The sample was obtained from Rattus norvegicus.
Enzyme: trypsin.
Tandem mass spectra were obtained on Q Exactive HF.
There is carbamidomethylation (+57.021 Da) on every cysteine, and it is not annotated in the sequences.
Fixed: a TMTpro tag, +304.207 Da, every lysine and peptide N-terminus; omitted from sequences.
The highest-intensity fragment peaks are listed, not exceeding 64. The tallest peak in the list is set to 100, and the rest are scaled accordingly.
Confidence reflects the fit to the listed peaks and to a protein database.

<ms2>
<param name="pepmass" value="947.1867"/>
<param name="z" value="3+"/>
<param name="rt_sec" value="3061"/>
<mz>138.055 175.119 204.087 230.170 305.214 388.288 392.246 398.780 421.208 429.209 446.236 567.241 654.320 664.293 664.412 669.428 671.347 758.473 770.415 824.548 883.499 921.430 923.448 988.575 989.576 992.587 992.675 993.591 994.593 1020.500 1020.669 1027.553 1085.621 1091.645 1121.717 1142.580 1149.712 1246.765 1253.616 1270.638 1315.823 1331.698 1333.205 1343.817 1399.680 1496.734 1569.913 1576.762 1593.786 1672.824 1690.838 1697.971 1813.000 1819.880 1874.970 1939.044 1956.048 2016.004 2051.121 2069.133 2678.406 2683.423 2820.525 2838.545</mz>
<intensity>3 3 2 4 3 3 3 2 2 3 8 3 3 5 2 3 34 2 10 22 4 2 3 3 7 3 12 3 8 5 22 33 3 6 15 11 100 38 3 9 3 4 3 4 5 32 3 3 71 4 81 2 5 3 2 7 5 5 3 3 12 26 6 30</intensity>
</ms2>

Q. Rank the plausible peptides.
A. SKPVEPPPEQN[Deamidated]GSIVPQPSSR (confidence 99%)

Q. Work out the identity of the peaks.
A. 175.12 [y1], 305.21 [intact tag], 392.25 [b1], 421.21 [int. EPPP], 429.21 [y4-NH3], 446.24 [y4], 567.24 [int. PPEQN[Deamidated]], 654.32 [y6-NH3], 664.29 [int. PPPEQN[Deamidated]], 671.35 [y6], 758.47 [int. KPVE], 770.42 [y7], 824.55 [b2], 883.50 [y8], 992.68 [a4], 1020.67 [b4], 1027.55 [y10], 1121.72 [a5], 1142.58 [y11], 1149.71 [b5], 1246.77 [b6], 1253.62 [y12-NH3], 1270.64 [y12], 1315.82 [a7], 1343.82 [b7], 1399.68 [y13], 1496.73 [y14], 1569.91 [b9], 1576.76 [y15-NH3], 1593.79 [y15], 1672.82 [y16-H2O], 1690.84 [y16], 1697.97 [b10], 1813.00 [b11], 1819.88 [y17], 1939.04 [b13-H2O], 2016.00 [y19]

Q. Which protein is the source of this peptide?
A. Synaptosomal-associated protein 29 (Snap29, Q9Z2P6), residues 125 to 145.

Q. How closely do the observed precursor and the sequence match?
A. The theoretical m/z is 947.1864, which gives an error of +0.4 ppm.

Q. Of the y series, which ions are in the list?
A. y1, y4, y6, y7, y8, y10, y11, y12, y13, y14, y15, y16, y17 and y19.

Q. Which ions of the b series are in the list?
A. b1, b2, b4, b5, b6, b7, b9, b10 and b11.